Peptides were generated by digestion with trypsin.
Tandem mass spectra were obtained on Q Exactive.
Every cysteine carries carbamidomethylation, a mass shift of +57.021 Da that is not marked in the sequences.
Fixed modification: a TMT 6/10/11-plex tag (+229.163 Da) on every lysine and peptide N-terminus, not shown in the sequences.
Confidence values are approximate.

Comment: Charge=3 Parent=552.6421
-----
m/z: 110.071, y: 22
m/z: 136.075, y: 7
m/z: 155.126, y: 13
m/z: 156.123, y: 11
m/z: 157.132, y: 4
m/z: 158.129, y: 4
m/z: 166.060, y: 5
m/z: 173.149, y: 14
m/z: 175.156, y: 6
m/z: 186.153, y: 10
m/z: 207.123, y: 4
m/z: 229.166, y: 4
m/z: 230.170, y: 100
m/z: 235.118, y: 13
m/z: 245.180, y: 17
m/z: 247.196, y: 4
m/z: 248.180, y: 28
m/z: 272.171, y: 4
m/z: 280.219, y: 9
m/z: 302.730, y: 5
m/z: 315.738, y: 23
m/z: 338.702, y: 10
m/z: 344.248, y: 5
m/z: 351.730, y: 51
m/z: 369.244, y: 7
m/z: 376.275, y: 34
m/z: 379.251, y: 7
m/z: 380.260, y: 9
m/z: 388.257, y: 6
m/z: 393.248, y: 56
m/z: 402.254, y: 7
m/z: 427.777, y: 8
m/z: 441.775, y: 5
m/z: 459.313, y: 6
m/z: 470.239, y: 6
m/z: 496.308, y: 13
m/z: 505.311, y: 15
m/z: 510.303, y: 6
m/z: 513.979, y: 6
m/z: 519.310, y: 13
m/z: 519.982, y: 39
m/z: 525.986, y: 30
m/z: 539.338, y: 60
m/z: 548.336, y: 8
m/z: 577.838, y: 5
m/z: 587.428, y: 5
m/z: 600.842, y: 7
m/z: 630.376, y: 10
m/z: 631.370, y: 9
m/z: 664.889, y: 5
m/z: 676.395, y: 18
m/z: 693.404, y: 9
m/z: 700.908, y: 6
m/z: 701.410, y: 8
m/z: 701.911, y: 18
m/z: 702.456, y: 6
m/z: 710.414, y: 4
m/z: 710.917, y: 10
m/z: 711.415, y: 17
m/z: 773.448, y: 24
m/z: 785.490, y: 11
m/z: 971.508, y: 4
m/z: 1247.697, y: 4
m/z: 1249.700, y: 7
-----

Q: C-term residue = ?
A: Lysine (K)

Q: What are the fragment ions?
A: 110.071 imm H; 136.075 imm Y; 230.170 whole tag; 338.702 y3^2+; 351.730 b2^2+; 376.275 y1; 393.248 b3-98^2+; 441.775 b4-98^2+; 510.303 b5-98^2+; 519.982 precursor-98^3+; 539.338 y2; 587.428 b1; 676.395 y3; 702.456 b2; 773.448 y4; 785.490 b3-98; 971.508 y6-98

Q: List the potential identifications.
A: KDT[+79.9663]PHYK
Confidence: very strong
Alternatives: none

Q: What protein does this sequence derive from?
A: Protein scribble homolog (SCRIB, Q14160), residues 605 to 611.

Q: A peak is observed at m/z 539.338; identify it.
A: Assignment for m/z 539.338: y2, i.e. the last 2 residues (YK), charge 1+.

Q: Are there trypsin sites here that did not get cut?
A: No cut occurred after K1, so the count is 1.

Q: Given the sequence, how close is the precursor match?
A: The calculated value is m/z 552.6424, and the resulting error is -0.5 ppm.